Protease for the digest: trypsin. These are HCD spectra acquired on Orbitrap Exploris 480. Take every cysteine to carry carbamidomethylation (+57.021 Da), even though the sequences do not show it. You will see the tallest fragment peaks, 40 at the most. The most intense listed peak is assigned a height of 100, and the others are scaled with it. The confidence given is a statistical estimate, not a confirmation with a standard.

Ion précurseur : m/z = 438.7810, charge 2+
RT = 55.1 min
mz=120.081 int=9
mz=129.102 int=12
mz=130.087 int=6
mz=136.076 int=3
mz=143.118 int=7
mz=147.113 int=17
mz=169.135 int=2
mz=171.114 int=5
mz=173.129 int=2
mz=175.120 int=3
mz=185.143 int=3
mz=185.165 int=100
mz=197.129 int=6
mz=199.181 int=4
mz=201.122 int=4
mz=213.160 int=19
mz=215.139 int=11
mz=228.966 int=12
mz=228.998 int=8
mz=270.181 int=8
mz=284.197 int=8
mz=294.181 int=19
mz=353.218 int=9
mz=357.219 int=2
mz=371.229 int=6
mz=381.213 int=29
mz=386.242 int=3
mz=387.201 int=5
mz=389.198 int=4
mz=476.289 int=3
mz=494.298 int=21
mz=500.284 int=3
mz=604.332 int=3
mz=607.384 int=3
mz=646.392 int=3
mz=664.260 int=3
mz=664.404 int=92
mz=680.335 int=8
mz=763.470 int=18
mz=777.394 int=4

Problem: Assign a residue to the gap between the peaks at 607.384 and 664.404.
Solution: Here the gap is 57.020, a match for glycine (G) with its residue mass of 57.021.

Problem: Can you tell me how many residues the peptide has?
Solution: 8 residues long.

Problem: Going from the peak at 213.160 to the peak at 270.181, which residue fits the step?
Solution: The separation is 57.021, consistent with glycine (G) at residue mass 57.021.

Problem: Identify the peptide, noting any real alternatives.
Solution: LVGILSFK (99%)

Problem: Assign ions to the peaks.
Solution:
120.081  imm(F)
129.102  y1-H2O
130.087  y1-NH3
143.118  GI-CO internal
147.113  y1
171.114  GI internal
173.129  LS-CO internal
185.165  a2
201.122  LS internal
213.160  b2
270.181  b3
284.197  GIL internal
294.181  y2
371.229  GILS internal
381.213  y3
476.289  y4-H2O
494.298  y4
607.384  y5
646.392  y6-H2O
664.404  y6
763.470  y7

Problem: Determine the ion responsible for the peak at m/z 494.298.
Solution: m/z 494.298 is identified as y4, representing the last 4 residues (LSFK), charge 1+.